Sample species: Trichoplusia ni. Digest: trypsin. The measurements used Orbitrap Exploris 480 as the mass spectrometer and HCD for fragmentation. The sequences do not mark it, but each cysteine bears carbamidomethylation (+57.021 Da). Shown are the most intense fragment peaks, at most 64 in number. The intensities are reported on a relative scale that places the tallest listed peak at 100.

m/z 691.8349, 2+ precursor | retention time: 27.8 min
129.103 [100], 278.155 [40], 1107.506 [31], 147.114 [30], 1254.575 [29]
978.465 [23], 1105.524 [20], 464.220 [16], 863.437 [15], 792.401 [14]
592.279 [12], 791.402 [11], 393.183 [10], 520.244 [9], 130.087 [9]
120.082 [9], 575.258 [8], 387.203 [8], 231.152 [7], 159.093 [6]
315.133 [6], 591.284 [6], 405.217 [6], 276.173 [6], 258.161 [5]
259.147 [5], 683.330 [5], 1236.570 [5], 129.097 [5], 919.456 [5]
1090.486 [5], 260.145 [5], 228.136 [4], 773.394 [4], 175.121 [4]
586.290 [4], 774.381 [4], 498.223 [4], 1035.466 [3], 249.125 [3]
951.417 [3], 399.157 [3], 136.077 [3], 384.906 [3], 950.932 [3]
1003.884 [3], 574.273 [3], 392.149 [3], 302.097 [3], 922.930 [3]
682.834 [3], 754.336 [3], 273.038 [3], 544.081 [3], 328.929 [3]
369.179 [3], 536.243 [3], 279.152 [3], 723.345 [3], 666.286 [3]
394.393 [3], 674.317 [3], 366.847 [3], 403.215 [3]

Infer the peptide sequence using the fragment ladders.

A neutral mass of 1381.655 Da follows from the precursor at m/z 691.8349 with charge 2+.

y series (read from the C-terminus; start 19.018, water plus a proton):
y1 147.114: +128.096 = K
y2 278.155: +131.041 = M
y3 393.183: +115.028 = D
y4 464.220: +71.037 = A
y5 592.279: +128.059 = Q
y7 792.401: +200.122 = a mass that would fit L/I + S, or T + V
y8 863.437: +71.036 = A
y9 978.465: +115.028 = D
y10 1107.506: +129.041 = E
y11 1254.575: +147.069 = F
Difference between MH+ and the last y ion: 128.09 = K

Series: b; read from: N-terminus; start: a proton (1.007):
b2 276.173: +275.166 = a mass that would fit F + K
b3 405.217: +129.044 = E
b4 520.244: +115.027 = D
b5 591.284: +71.040 = A
b7 791.402: +200.118 = a mass that would fit L/I + S, or T + V
b8 919.456: +128.054 = Q
b? 1105.524: +186.068 = a mass that would fit W, or A + D, or E + G
b? 1236.570: +131.046 = M
Gap between the last b ion and the whole peptide (MH+, less water): 128.08 = K

Together the steps give KFEDA[200.118]QADMK, with each open stretch written as its mass.

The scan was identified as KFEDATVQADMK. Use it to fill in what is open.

- TV: calculated 200.116, observed 200.118
Whole peptide: calculated 1381.655 Da, measured 1381.655.

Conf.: 99%
Fragment matches: y1 = 147.114, y2 = 278.155, y3 = 393.183, y4 = 464.220, y5 = 592.279, y7 = 792.401, y8 = 863.437, y9 = 978.465, y10 = 1107.506, y11 = 1254.575, b2 = 276.173, b3 = 405.217, b4 = 520.244, b5 = 591.284, b7 = 791.402, b8 = 919.456, b10 = 1105.524, b11 = 1236.570, y1-H2O = 129.103, y1-NH3 = 130.087, y2-H2O = 260.145, y5-H2O = 574.273, y5-NH3 = 575.258, y10-NH3 = 1090.486, b2-H2O = 258.161, b2-NH3 = 259.147, b3-H2O = 387.203, b6-H2O = 674.317, b7-H2O = 773.394, b7-NH3 = 774.381, precursor-H2O²⁺ = 682.834, precursor-NH3²⁺ = 683.330, int VQ = 228.136, int QAD = 315.133, int FED = 392.149, imm. F = 120.082